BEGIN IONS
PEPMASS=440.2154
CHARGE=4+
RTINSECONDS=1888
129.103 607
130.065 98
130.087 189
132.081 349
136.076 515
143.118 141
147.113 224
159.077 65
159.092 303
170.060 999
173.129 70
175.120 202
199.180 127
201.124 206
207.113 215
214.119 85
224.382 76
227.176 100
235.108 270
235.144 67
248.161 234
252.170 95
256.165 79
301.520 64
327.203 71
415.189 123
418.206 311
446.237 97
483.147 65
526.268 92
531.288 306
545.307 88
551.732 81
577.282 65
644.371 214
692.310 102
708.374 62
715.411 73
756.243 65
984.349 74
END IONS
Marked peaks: 129.103 y1-H2O, 130.087 y1-NH3, 147.113 y1, 159.092 immonium W, 248.161 y2, 415.189 y7++, 526.268 b4-NH3, 551.732 y10++, 577.282 y5, 692.310 y6
Call: WLKDIDASHDDDVTK
Chance of being right: 90%
Elemental formula: C76H116N20O28
Share of listed intensity explained: 28%
Protein match: Multifunctional oxoglutarate decarboxylase/oxoglutarate dehydrogenase thiamine pyrophosphate-binding subunit/dihydrolipoyllysine-residue succinyltransferase subunit (OGH68_24680, A0ABY6IBF5)
Species: Streptomyces peucetius
Precursor neutral mass: 1756.832 Da
Residues the ladder does not order: W1-I5, D6-S8, D11-V13
Further peaks fit a co-eluting peptide: YAIIGGER (2+, m/z 439.74): 175.120 y1, 235.108 b2, 418.206 y4, 531.288 y5, 644.371 y6, 715.411 y7

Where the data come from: This sample is of Streptomyces peucetius subsp. caesius origin. The digesting enzyme was trypsin. Instrument: Q Exactive HF (fragmentation by HCD).